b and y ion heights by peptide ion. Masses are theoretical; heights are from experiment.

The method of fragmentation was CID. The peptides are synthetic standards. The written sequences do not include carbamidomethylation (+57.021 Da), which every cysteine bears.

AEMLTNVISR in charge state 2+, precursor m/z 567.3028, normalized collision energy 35
175.119=4 y1, 201.087=19 b2, 262.151=36 y2, 332.127=31 b3, 375.235=41 y3, 445.212=31 b4,
467.263=46 y8 2+, 474.303=14 y4, 531.784=4 y9 2+, 546.259=22 b5, 588.346=40 y5, 660.302=5 b6,
689.394=100 y6, 759.371=22 b7, 802.478=47 y7, 872.455=31 b8, 933.519=59 y8, 959.487=9 b9

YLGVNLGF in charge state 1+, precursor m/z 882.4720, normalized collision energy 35
277.155=3 b2, 334.176=3 b3, 336.192=2 y3, 433.245=8 b4, 450.235=22 y4, 547.287=28 b5,
549.303=4 y5, 606.325=20 y6, 660.372=100 b6, 717.393=59 b7, 719.409=3 y7

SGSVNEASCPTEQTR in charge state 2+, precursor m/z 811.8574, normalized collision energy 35
276.167=5 y2, 331.161=1 b4, 404.225=10 y3, 445.204=2 b5, 533.268=11 y4, 574.247=11 b6,
634.315=2 y5, 645.284=8 b7, 646.780=6 y11 2+, 696.315=12 y12 2+, 731.368=100 y6, 732.316=19 b8,
739.831=2 y13 2+, 768.341=3 y14 2+, 891.399=55 y7, 892.346=30 b9, 978.431=54 y8, 1049.468=58 y9,
1090.447=3 b11, 1178.511=18 y10, 1219.490=7 b12, 1292.554=25 y11, 1347.548=7 b13, 1448.596=2 b14

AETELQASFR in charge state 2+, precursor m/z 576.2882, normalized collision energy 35
201.087=14 b2, 302.135=11 b3, 322.187=36 y2, 409.219=68 y3, 431.177=14 b4, 476.248=100 y8 2+,
480.257=86 y4, 544.261=43 b5, 608.315=100 y5, 672.320=39 b6, 721.399=75 y6, 743.357=39 b7,
830.389=29 b8, 850.442=32 y7, 951.489=86 y8, 977.457=7 b9

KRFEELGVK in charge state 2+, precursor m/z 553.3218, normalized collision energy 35
246.181=4 y2, 285.203=7 b2, 303.203=7 y3, 337.690=1 y6 2+, 345.682=1 b5 2+, 402.224=3 b6 2+,
411.224=3 y7 2+, 416.287=43 y4, 430.735=7 b7 2+, 432.272=3 b3, 480.269=78 b8 2+, 489.274=40 y8 2+,
545.329=100 y5, 561.314=10 b4, 674.372=3 y6, 690.357=50 b5, 803.441=14 b6, 821.440=11 y7,
860.462=19 b7, 959.531=50 b8, 977.541=7 y8

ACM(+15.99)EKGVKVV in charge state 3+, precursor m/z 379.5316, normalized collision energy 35
118.086=5 y1, 217.155=9 y2, 232.075=17 b2, 251.173=3 y5 2+, 315.221=11 y6 2+, 318.628=9 b5 2+,
345.250=8 y3, 347.138=19 b6 2+, 396.673=2 b7 2+, 444.318=8 y4, 453.260=79 y8 2+, 460.720=11 b8 2+,
501.340=41 y5, 508.153=7 b4, 510.254=35 b9 2+, 533.275=100 y9 2+, 636.248=1 b5, 792.338=5 b7